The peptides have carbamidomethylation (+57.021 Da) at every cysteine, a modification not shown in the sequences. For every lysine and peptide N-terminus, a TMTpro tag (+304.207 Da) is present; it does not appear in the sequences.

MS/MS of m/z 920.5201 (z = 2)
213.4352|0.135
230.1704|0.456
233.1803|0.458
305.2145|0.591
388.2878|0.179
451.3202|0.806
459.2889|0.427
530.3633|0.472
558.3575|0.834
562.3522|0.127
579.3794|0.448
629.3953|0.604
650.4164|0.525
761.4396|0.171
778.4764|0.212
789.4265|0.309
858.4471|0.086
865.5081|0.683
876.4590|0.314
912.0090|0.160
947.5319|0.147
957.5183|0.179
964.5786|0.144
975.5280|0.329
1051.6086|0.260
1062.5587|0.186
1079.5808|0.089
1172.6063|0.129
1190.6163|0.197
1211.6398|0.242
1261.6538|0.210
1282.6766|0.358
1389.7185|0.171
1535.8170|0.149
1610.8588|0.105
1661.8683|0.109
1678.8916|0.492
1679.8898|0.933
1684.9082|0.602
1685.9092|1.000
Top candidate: PGVACSVSQAQK
Reliability: 0.99
Modified residues: only the fixed ones
Calculated monoisotopic mass: 1839.0170 Da
Mass error: +4.7 ppm
Share of listed intensity explained: 65%
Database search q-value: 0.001
Protein match: Large ribosomal subunit protein uL6 (RPL9, P32969)
Location: 130-141
Taxon: Homo sapiens
Peak labels: 305.2145 is intact tag, 451.3202 is y1, 459.2889 is b2, 530.3633 is a3, 558.3575 is b3, 562.3522 is y2-NH3, 579.3794 is y2, 629.3953 is b4, 650.4164 is y3, 778.4764 is y4, 789.4265 is b5, 858.4471 is b6-H2O, 865.5081 is y5, 876.4590 is b6, 912.0090 is prec-NH3^2+, 947.5319 is a7, 957.5183 is b7-H2O, 964.5786 is y6, 975.5280 is b7, 1051.6086 is y7, 1062.5587 is b8, 1172.6063 is b9-H2O, 1190.6163 is b9, 1211.6398 is y8, 1261.6538 is b10, 1282.6766 is y9, 1389.7185 is b11

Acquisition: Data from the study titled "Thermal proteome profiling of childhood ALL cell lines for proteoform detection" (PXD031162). The biological source of the sample is Homo sapiens. Conditions of this sample: material: cells; health: childhood B cell precursor acute lymphoblastic leukemia; extract: soluble protein after heat treatment; fraction: 56. The proteins underwent trypsin digestion. Spectra were acquired by HCD fragmentation; the instrument was Q Exactive HF.